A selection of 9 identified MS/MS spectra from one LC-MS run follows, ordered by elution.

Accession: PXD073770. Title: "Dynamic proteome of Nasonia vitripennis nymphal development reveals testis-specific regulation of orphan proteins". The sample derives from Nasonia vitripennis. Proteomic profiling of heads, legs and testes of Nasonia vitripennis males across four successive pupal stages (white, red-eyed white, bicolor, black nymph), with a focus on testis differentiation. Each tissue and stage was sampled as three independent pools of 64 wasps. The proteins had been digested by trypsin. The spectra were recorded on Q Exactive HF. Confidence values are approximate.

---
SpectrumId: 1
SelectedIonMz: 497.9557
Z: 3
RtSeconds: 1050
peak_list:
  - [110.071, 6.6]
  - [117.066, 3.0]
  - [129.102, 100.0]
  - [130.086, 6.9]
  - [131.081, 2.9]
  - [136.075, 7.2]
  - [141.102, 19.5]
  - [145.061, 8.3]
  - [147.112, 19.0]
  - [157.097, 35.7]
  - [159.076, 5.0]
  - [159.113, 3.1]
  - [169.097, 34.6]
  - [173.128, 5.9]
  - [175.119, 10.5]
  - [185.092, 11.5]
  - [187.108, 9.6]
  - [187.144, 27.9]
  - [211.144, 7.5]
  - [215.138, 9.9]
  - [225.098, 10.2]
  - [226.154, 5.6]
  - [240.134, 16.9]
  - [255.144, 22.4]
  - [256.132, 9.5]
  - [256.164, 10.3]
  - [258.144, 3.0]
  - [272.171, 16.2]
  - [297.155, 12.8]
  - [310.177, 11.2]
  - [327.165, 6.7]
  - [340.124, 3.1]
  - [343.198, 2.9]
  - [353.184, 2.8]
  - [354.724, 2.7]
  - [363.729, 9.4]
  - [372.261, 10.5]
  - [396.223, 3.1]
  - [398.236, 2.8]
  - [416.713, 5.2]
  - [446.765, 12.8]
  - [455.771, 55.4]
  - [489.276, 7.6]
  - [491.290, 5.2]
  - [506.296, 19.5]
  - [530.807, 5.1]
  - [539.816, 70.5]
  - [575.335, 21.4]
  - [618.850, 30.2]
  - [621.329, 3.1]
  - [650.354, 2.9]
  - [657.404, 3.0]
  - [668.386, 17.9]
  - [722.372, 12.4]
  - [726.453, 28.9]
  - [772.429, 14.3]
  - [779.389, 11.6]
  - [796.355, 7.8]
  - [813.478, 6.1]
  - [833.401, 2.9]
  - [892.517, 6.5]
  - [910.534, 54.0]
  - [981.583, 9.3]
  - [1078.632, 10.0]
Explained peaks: a2 (129.102), y10 2+ (539.816), y8 2+ (455.771), y8 (910.534), b2 (157.097), internal-AP (169.097), y12 2+ (618.850), y6 (726.453), y11 2+ (575.335), internal-AP-CO (141.102), y1 (147.112), y13 2+ (668.386), internal-APA (240.134), y8-H2O 2+ (446.765), internal-PS (185.092), b3 (256.164), y10 (1078.632), internal-VS (187.108), y6 2+ (363.729), y9 (981.583), y1-NH3 (130.086), internal-SAPA (327.165), y8-H2O (892.517), y7 (813.478), internal-PK (226.154), y9 2+ (491.290), y10-H2O 2+ (530.807), internal-SA (159.076), internal-VS-CO (159.113), b5-H2O (396.223), y2-H2O (258.144), b4 (343.198), internal-SA-CO (131.081), y7-H2O 2+ (398.236), internal-PAPS (353.184), y6-H2O 2+ (354.724)
ID: GVVSAPAPSPPKKEK (very strong)

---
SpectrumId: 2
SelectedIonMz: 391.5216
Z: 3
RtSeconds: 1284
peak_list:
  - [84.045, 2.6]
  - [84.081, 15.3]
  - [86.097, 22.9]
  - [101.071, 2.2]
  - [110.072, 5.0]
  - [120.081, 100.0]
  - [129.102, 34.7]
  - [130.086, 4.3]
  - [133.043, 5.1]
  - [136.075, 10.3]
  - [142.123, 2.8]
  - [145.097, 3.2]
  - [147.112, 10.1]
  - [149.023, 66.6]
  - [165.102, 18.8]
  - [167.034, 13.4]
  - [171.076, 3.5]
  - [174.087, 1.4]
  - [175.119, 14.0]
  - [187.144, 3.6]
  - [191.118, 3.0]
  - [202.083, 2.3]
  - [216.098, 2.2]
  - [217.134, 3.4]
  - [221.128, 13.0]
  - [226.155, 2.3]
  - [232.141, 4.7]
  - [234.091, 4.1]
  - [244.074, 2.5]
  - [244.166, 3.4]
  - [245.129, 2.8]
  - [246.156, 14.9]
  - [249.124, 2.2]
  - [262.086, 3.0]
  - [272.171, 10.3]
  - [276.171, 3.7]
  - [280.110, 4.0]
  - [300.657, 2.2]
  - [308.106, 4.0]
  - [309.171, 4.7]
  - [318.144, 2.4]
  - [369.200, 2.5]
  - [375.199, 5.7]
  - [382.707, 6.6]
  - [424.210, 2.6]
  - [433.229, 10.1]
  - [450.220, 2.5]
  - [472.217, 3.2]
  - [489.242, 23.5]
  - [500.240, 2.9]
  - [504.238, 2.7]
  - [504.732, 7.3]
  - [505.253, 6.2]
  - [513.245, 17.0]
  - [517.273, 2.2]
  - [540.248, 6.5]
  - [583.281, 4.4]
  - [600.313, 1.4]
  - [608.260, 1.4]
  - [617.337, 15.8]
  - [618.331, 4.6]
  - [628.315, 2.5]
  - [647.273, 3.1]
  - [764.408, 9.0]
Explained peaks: imm F (120.081), y4 (489.242), y8 2+ (513.245), y5 (617.337), imm K-NH3 (84.081), y2 (246.156), y1 (175.119), internal-TF-CO (221.128), y7 2+ (433.229), y6 (764.408), y8-NH3 2+ (504.732), y6 2+ (382.707), y3 (375.199), imm C(cam) (133.043), y5 2+ (309.171), internal-C(+57.02)T-CO (234.091), b2 (308.106), a2 (280.110), internal-FK (276.171), y4-NH3 (472.217), internal-C(+57.02)T (262.086), y8-H2O 2+ (504.238), imm E-H2O (84.045), internal-C(+57.02)T-H2O (244.074), internal-TF (249.124), y5-NH3 2+ (300.657), y5-NH3 (600.313)
ID: FC(+57.02)TFKNEAR (very strong)

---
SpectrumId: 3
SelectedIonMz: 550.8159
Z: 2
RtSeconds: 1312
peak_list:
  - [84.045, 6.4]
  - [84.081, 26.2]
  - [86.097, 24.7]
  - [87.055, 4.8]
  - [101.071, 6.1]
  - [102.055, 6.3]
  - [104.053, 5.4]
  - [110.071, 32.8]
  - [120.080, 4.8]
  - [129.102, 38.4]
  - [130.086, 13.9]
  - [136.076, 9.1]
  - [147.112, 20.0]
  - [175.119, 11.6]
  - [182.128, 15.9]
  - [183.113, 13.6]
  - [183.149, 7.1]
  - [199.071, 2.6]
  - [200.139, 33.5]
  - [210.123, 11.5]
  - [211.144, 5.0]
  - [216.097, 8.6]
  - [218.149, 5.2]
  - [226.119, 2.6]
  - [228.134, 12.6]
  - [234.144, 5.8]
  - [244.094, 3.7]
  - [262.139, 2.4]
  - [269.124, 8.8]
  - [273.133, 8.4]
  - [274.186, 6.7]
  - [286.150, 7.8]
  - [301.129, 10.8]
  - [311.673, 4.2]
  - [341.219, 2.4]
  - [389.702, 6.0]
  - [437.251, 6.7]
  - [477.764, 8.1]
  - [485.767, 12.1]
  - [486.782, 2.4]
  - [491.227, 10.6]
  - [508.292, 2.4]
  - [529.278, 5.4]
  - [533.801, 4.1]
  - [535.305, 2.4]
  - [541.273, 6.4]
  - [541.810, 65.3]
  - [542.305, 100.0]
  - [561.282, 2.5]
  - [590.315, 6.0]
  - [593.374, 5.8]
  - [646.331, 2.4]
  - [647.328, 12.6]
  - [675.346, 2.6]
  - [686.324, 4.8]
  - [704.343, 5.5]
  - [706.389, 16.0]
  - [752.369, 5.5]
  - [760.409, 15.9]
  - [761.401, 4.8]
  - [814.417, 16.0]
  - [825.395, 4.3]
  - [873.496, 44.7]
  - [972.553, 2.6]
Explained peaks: parent-NH3 2+ (542.305), parent-H2O 2+ (541.810), y7 (873.496), y1-H2O (129.102), a2 (200.139), imm K-NH3 (84.081), imm L/I (86.097), y1 (147.112), y6 (760.409), y1-NH3 (130.086), y5 (647.328), b2 (228.134), b2-H2O (210.123), y4 (491.227), b8 2+ (477.764), y7 2+ (437.251), imm Q-NH3 (84.045), a1 (101.071), y2 (234.144), b5-NH3 (593.374), b3 (341.219), y8 2+ (486.782)
ID: QVLLRPC(+57.02)SK (very strong)

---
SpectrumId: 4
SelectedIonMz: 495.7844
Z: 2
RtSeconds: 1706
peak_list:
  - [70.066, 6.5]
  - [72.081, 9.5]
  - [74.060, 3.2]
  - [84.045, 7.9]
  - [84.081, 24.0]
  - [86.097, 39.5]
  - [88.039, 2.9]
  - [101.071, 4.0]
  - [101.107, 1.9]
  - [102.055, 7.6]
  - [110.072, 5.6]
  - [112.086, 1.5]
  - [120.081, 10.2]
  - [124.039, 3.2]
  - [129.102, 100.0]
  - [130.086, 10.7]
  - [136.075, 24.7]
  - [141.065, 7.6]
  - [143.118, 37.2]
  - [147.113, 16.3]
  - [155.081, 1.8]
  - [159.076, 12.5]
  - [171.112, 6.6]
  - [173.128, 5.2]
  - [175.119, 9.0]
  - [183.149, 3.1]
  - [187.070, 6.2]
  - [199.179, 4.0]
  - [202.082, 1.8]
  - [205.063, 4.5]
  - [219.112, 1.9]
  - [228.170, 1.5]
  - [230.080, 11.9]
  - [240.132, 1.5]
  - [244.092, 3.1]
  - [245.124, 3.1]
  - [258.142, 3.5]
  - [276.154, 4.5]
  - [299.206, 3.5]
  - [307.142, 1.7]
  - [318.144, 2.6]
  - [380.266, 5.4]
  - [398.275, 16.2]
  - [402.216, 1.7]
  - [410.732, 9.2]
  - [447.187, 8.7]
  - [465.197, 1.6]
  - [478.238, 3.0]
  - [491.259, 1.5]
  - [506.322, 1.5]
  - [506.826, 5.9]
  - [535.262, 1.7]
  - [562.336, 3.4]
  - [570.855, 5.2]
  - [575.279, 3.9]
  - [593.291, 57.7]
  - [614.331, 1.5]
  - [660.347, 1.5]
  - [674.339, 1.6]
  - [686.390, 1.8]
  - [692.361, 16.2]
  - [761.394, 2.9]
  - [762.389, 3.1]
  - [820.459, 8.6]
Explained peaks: y1-H2O (129.102), y5 (593.291), imm L/I (86.097), a2 (143.118), imm Y (136.075), imm K-NH3 (84.081), y1 (147.113), y6 (692.361), b4 (398.275), y1-NH3 (130.086), imm V (72.081), y7 2+ (410.732), internal-PGYE (447.187), y7 (820.459), imm E-H2O (84.045), imm E (102.055), b2 (171.112), imm P (70.066), b4-H2O (380.266), y2 (276.154), y5-H2O (575.279), y2-H2O (258.142), b3 (299.206), internal-PGY (318.144), imm K (101.107), internal-PG (155.081), y7-NH3 2+ (402.216), y6-H2O (674.339), internal-KV (228.170)
ID: GIKVPGYEK (very strong)

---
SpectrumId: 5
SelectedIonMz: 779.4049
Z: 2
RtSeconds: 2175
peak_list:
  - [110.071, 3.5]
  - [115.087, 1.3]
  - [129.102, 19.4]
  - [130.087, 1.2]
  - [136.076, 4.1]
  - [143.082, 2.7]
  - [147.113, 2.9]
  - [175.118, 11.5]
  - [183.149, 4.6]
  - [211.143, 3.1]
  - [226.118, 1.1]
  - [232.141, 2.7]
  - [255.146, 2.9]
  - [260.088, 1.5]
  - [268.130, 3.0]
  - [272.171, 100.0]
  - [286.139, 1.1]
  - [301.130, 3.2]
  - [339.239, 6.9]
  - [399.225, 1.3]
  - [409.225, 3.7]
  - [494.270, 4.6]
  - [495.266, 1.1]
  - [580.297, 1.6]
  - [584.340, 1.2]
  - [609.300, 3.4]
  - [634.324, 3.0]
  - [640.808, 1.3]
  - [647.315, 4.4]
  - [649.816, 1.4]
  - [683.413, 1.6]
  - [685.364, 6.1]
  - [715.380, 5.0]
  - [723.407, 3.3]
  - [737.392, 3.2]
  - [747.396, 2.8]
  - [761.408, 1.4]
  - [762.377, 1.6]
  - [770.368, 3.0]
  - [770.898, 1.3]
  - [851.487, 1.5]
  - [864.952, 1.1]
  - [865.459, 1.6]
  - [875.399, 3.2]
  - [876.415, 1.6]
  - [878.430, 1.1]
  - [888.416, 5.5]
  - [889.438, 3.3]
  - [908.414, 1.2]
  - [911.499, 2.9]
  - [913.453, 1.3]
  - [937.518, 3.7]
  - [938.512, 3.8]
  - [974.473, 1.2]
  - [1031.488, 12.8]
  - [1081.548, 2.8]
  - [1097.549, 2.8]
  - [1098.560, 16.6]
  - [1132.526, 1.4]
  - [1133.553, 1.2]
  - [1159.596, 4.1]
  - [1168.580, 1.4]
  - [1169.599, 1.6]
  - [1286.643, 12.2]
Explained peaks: y2 (272.171), y9 (1031.488), b12 (1286.643), y1 (175.118), internal-PLK (339.239), y12 2+ (685.364), internal-PL-CO (183.149), y5 (647.315), y10 (1159.596), imm Y (136.076), y7 (875.399), internal-PL (211.143), b3-H2O (268.130), b9 (911.499), y2-NH3 (255.146), b7 (683.413), y10 2+ (580.297), b4 (399.225), parent-NH3 2+ (770.898), y8 (974.473), b6 (584.340), b3 (286.139)
ID: TSPLKGVNNPYDPR (very strong)

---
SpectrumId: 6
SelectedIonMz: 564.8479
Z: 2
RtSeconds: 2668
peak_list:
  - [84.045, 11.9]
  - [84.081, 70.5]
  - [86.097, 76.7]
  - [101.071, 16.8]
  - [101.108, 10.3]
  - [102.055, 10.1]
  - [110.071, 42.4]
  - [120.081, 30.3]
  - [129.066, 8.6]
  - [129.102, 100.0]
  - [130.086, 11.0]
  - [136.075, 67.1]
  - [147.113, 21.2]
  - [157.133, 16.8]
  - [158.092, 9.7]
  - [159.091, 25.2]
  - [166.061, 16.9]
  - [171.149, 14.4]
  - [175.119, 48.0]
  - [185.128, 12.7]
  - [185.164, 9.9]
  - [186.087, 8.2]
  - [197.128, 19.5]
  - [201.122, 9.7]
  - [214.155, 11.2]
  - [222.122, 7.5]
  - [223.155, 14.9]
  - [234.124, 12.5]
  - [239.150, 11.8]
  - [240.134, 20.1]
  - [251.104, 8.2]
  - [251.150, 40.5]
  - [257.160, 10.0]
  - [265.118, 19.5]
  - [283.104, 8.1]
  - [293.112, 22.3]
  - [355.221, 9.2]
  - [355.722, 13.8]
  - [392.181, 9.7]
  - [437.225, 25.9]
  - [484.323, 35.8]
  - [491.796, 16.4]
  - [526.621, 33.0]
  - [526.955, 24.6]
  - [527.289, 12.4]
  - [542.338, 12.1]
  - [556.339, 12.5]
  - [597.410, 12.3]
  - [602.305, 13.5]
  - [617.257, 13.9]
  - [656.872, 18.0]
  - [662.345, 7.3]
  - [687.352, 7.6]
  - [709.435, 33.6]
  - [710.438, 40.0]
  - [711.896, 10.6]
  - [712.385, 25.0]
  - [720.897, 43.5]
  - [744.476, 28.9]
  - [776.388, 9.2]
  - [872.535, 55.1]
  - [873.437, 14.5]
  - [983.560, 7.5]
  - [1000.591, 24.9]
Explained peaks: imm L/I (86.097), imm K-NH3 (84.081), y7 (872.535), y1 (175.119), y4 (484.323), imm F (120.081), y6 (744.476), y8 (1000.591), b2-NH3 (240.134), imm Q (101.071), parent-NH3 2+ (556.339), y5 (597.410), imm Q-NH3 (84.045), b2-H2O (239.150), a1 (101.108), b2 (257.160), y1-NH3 (158.092), y8-NH3 (983.560)
ID: KQQFLPVIR (very strong)

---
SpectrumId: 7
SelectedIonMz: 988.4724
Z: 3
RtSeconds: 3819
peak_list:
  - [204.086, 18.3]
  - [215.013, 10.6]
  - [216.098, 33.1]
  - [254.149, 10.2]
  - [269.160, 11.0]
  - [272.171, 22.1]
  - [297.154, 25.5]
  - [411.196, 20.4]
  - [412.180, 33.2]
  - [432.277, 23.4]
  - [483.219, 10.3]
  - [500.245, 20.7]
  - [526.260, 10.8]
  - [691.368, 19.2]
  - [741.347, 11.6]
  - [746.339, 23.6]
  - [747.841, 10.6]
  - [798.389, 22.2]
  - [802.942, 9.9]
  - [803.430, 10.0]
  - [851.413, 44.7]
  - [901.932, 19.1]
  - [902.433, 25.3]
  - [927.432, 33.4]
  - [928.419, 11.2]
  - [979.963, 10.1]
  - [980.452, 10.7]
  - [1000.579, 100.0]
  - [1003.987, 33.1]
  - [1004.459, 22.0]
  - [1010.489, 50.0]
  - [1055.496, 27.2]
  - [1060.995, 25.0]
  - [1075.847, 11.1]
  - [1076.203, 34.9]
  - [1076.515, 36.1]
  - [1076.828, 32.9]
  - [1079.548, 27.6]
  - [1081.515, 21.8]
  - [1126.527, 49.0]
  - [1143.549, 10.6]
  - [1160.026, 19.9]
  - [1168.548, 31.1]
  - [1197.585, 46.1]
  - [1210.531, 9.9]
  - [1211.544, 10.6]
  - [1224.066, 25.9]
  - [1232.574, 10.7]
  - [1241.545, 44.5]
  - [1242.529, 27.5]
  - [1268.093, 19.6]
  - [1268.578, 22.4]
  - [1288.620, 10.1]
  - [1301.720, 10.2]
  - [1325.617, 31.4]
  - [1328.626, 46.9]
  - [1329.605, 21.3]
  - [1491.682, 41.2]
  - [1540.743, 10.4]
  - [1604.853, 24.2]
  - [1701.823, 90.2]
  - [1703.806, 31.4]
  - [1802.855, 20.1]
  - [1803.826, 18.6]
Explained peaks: y15 (1701.823), y10 (1126.527), y12 (1328.626), y11 (1197.585), y15 2+ (851.413), y13 (1491.682), y8 (927.432), b5-NH3 (412.180), y18 2+ (1003.987), b3 (216.098), y21 2+ (1168.548), y9 (1055.496), y22-NH3 2+ (1224.066), b4-H2O (297.154), y16 2+ iso1 (902.433), y19 2+ (1060.995), y13 2+ (746.339), y4 (432.277), b6 (500.245), b5-H2O (411.196), y16 (1802.855), y21-NH3 2+ (1160.026), y23 2+ (1268.093), y16 2+ (901.932), y22 2+ (1232.574), b6-NH3 (483.219)
ID: GASVNAQSQNGFTPLYMAAQENHDSVVK (very strong)

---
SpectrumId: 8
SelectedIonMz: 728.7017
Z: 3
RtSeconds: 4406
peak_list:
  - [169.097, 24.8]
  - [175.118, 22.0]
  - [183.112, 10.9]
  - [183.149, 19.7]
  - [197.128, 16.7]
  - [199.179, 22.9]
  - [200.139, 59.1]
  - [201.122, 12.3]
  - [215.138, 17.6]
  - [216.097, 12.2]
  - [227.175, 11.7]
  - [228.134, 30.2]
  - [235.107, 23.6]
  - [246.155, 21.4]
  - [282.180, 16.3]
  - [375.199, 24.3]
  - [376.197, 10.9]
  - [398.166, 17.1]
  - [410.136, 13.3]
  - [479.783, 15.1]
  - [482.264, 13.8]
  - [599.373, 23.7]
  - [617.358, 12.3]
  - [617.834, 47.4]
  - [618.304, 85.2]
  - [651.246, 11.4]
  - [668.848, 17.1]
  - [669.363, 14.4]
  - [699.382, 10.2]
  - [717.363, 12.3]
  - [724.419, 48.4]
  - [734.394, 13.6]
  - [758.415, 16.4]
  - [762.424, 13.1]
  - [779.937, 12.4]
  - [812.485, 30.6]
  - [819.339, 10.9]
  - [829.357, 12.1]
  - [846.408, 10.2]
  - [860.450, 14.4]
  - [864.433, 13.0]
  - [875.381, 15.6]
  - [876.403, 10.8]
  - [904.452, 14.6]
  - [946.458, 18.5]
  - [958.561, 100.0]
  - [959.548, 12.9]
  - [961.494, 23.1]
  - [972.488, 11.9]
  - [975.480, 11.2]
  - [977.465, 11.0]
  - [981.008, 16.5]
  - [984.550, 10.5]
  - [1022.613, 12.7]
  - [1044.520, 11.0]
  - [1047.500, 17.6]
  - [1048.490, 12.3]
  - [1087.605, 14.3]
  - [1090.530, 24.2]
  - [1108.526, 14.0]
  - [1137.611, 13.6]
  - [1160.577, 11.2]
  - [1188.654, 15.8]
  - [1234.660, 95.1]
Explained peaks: y11 (1234.660), y6 (724.419), y11 2+ (617.834), a2 (235.107), y18 2+ (961.494), b10 (1047.500), internal-PGNE (398.166), y14 2+ (758.415), internal-PAI (282.180), y10 (1137.611), b3 (410.136), b6-H2O (651.246), b8-H2O (819.339)
ID: DFM(+15.99)TGTPAIPGNELPMHVIK (strong)
Likely co-fragmented peptide: GVLTEPVYPEIIK, 2+, precursor 729.42. Ions: y5 (599.373), y8 (958.561), y9 (1087.605), y10 (1188.654)

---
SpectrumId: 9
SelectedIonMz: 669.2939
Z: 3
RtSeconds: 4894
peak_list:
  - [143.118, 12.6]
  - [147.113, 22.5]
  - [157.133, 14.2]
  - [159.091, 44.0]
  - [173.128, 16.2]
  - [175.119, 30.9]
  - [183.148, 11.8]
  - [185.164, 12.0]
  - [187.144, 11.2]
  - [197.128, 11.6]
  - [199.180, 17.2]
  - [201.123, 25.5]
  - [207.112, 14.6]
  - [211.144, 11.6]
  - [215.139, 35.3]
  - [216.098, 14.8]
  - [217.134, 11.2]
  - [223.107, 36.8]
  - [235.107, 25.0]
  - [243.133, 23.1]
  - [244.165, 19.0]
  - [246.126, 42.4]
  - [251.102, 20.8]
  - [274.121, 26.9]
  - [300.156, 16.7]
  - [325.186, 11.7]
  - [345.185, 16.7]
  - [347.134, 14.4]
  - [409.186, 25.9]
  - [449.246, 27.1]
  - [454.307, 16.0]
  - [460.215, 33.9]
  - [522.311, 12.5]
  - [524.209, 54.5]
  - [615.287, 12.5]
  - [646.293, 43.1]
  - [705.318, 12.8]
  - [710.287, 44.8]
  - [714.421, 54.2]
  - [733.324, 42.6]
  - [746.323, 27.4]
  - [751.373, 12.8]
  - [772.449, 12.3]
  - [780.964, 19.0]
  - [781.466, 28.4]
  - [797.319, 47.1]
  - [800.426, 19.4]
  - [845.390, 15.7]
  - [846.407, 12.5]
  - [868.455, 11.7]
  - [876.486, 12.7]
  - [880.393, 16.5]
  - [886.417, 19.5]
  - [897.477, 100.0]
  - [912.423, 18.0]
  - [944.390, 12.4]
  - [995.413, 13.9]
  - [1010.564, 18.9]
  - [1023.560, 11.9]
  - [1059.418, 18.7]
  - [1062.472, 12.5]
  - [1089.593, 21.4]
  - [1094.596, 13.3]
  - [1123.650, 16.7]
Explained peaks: y4 (524.209), y6 (797.319), y5 (710.287), imm W (159.091), y5-CH4SO (646.293), y6-CH4SO (733.324), y4-CH4SO (460.215), y1 (175.119), y3 (409.186), b2 (235.107), y8 (1059.418), internal-LGE (300.156), y3-CH4SO (345.185), y7-CH4SO (880.393), a2 (207.112), y5-NH3 2+ (347.134), y8-CH4SO (995.413), b7 (705.318), b10 (1062.472), y7 (944.390)
ID: FSNGLGEIEDFSWDSM(+15.99)R (very strong)